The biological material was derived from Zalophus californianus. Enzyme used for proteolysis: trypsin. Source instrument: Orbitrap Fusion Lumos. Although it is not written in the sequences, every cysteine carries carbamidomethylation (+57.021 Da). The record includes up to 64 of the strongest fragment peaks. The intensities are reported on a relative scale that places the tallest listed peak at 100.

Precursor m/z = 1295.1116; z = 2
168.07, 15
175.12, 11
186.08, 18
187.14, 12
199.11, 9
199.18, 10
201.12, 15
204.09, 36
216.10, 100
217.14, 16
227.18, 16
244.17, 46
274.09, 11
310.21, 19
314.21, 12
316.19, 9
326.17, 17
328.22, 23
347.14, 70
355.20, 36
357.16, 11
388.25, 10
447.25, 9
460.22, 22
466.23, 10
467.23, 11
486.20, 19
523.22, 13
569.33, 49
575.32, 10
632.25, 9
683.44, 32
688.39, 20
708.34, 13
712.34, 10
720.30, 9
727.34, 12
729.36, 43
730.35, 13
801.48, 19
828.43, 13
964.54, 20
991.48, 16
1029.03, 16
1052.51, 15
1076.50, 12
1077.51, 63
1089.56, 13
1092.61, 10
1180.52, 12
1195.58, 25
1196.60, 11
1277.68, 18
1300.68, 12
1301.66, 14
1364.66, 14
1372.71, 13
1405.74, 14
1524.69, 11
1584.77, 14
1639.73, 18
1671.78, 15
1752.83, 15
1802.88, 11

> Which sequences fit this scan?
SQMIYDVIDNSQGFYVCPVEPK
P(correct): 99%

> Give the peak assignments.
b2 216.10
b3 347.14
y5 569.33
y2 244.17
y6 729.36
y3-H2O 355.20
y10 1195.58
b4 460.22
int. CPVE 486.20
y14 1639.73
int. PVE 326.17
y15 1752.83
int. MIYD 523.22
y7 828.43
int. VCP 357.16
int. GFYV 467.23
b6-H2O 720.30
Likely also present: IITITGTQDQIQNAQYLLQNSVK (2+), giving b2 227.18, b3 328.22, y4 447.25, y5 575.32, y6 688.39, y7 801.48, y8 964.54, y9 1092.61, y11 1277.68, y12 1405.74